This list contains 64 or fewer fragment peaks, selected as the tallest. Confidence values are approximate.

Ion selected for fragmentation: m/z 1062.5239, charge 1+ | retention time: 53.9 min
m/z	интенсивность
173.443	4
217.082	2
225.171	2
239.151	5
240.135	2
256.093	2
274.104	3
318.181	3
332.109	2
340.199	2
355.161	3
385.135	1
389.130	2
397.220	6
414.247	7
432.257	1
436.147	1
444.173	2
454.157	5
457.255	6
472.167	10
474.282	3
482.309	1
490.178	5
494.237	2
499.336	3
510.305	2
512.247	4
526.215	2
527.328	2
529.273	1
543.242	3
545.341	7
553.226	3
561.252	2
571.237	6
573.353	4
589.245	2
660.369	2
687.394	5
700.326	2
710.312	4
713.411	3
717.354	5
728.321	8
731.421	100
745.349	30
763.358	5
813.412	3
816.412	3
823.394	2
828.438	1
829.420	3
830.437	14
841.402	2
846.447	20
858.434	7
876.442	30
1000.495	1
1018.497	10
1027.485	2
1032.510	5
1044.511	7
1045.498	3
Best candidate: SEDGTVRIW - 80% or SEDGTVRLW - 15%
Measured neutral mass: 1061.517 Da
Assigned peaks, assuming the first:
318.181,y2
474.282,y3
573.353,y4
731.421,y6
846.447,y7
217.082,b2
332.109,b3
389.130,b4
490.178,b5
589.245,b6
745.349,b7
858.434,b8
713.411,y6-H2O
828.438,y7-H2O
829.420,y7-NH3
472.167,b5-H2O
571.237,b6-H2O
728.321,b7-NH3
841.402,b8-NH3
561.252,a6
717.354,a7
830.437,a8
1044.511,prec-H2O
1045.498,prec-NH3
256.093,int. DGT-H2O
274.104,int. DGT
414.247,int. GTVR

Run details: Material from Homo sapiens was analysed. Digestion: none; peptides measured without protease treatment. MS used: Orbitrap Fusion.